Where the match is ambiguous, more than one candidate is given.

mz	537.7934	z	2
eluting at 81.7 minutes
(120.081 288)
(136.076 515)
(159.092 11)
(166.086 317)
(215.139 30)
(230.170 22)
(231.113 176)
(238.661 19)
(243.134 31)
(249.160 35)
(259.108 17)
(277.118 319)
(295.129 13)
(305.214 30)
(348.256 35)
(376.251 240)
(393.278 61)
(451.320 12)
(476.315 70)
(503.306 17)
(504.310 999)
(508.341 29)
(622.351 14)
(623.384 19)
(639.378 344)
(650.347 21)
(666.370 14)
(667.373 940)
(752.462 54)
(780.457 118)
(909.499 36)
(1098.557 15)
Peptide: [TMTpro]-GAAYIEF (about even)
Observed mass: 1073.572 Da
Identified fragments: 504.31: b3, 667.37: b4, 136.08: imm. Y, 639.38: a4, 277.12: y2-H2O, 166.09: y1, 120.08: imm. F, 780.46: b5, 476.32: a3, 752.46: a5, 909.50: b6, 243.13: IE internal, 215.14: IE-CO internal, 305.21: whole tag, 295.13: y2

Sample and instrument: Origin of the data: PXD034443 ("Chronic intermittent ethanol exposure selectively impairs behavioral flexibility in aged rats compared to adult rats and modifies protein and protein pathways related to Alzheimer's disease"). Source organism: Rattus norvegicus. The sample: material: hippocampus; time: young adult (8 weeks old at start); tmt mix: ethanol gavage and water gavage rats; fraction: 21. Digestion was done with trypsin. Instrument used: Q Exactive HF.